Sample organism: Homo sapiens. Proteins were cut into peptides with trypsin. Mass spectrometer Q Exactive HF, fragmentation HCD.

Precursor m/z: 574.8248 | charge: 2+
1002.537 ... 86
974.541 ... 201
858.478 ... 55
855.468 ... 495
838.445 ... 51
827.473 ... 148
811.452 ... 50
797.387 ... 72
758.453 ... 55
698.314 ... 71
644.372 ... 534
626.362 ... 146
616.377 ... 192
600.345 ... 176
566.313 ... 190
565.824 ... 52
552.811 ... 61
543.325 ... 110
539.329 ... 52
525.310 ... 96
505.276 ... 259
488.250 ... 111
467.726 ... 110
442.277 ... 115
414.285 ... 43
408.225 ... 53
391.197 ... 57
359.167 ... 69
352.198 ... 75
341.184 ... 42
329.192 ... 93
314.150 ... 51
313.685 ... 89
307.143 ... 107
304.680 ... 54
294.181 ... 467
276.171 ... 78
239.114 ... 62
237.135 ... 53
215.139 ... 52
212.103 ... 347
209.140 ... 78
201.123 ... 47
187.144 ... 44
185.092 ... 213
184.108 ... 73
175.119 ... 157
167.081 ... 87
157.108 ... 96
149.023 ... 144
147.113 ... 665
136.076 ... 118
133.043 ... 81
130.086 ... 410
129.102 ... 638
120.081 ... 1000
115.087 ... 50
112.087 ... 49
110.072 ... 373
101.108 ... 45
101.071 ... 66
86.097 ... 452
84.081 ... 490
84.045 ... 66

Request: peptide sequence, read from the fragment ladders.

The precursor has m/z 574.8248 and charge 2+, which gives a neutral mass of 1147.635 Da.

Reading from the C-terminal end, the y series starts at water plus a proton (19.018):
y1 147.113: +128.095 = K
y2 294.181: +147.068 = F
y3 408.225: +114.044 = N
y4 505.276: +97.051 = P
Gap from the last y ion to MH+: 643.37 = a gap, left open

Start at 1.007 (a proton) and follow the b series from the N-terminus:
b ion 329.192: +328.185 = a gap, left open
b ion 442.277: +113.085 = L/I
b ion 543.325: +101.048 = T
b ion 644.372: +101.047 = T
b ion 855.468: +211.096 = a gap that could be N + P
b ion 1002.537: +147.069 = F
Step from the last b ion to MH+ less water: 128.09 = K

Partial sequence: <328.185>LTTPNFK. Each L may be isoleucine.

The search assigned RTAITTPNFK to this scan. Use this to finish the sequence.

The gap of 328.185 is RTA, calculated 328.186.
Peptide mass: 1147.635 Da (calculated).

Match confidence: 99%
Peaks accounted for: {"84.081": "immonium K-NH3", "86.097": "immonium L/I", "101.108": "immonium K", "112.087": "immonium R-NH3", "120.081": "immonium F", "129.102": "y1-H2O", "130.086": "y1-NH3", "147.113": "y1", "184.108": "internal PN-CO", "187.144": "internal IT-CO", "212.103": "internal PN", "215.139": "internal IT", "276.171": "y2-H2O", "294.181": "y2", "313.685": "b6-H2O 2+", "329.192": "b3", "391.197": "y3-NH3", "408.225": "y3", "414.285": "a4", "442.277": "b4", "488.250": "y4-NH3", "505.276": "y4", "525.310": "b5-H2O", "543.325": "b5", "565.824": "parent-H2O 2+", "566.313": "parent-NH3 2+", "616.377": "a6", "626.362": "b6-H2O", "644.372": "b6", "827.473": "a8", "838.445": "b8-NH3", "855.468": "b8", "974.541": "a9", "1002.537": "b9"}